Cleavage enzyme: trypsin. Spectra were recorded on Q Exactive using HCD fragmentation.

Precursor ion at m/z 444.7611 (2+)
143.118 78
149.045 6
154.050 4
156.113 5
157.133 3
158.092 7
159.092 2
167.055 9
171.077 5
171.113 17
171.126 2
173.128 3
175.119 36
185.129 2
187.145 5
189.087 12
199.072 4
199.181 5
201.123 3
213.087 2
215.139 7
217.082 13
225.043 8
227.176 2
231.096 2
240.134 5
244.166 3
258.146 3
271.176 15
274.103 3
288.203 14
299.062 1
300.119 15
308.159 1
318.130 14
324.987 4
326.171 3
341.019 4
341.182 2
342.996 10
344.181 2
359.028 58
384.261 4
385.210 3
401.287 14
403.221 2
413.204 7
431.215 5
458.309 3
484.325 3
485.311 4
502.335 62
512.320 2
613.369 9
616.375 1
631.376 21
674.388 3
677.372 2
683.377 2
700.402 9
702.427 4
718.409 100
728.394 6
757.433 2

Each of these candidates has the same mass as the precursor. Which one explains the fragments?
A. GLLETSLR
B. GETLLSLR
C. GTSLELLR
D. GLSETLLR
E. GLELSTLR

Answer: D (GLSETLLR).

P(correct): 0.99
Peak labels: 175.119 y1 +R, 288.203 y2 +L, 401.287 y3 +L, 502.335 y4 +T, 631.376 y5 +E, 718.409 y6 +S, 171.113 b2 +GL, 258.146 b3 +S, 158.092 y1-NH3, 271.176 y2-NH3, 384.261 y3-NH3, 484.325 y4-H2O, 485.311 y4-NH3, 613.369 y5-H2O, 700.402 y6-H2O, 240.134 b3-H2O, 143.118 a2, 173.128 int. LS-CO, 187.145 int. TL-CO, 189.087 int. SE-CO, 199.072 int. SE-H2O, 199.181 int. LL-CO, 201.123 int. LS, 213.087 int. ET-H2O, 215.139 int. TL, 217.082 int. SE, 227.176 int. LL, 231.096 int. ET, 300.119 int. SET-H2O, 318.130 int. SET, 326.171 int. ETL-H2O, 344.181 int. ETL, 431.215 int. LSET